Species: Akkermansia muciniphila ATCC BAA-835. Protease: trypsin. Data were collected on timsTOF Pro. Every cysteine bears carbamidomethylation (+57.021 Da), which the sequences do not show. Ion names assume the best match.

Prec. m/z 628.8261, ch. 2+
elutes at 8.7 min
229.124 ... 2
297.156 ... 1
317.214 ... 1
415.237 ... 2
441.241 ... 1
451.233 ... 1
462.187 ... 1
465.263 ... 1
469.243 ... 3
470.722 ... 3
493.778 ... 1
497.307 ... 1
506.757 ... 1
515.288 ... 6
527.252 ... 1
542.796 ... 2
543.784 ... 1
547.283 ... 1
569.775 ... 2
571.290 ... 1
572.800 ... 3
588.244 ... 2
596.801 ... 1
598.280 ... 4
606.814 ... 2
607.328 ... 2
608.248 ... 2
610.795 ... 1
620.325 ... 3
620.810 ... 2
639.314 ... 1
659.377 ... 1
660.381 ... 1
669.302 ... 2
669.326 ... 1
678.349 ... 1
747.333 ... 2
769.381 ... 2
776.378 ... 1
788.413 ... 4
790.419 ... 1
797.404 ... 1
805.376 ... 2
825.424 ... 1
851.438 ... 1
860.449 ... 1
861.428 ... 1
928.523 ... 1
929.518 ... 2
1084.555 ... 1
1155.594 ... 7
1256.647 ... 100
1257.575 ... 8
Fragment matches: 317.21: y(3) +AVK, 659.38: y(7), 788.41: y(8) +E, 1084.56: y(11) +D[Dehydrated]KA, 542.80: y(11)++, 1155.59: y(12) +A, 469.24: b(5), 598.28: b(6) +E, 669.33: b(7) +A, 825.42: b(9) +VG, 470.72: b(10)++ +D, 451.23: b(5)-H2O, 620.33: p-NH3++, 1256.65: p
Best hit: TAD[Dehydrated]KAEAVGDAVK (70%) or T[Dehydrated]ADKAEAVGDAVK (15%)
Observed mass: 1255.638 Da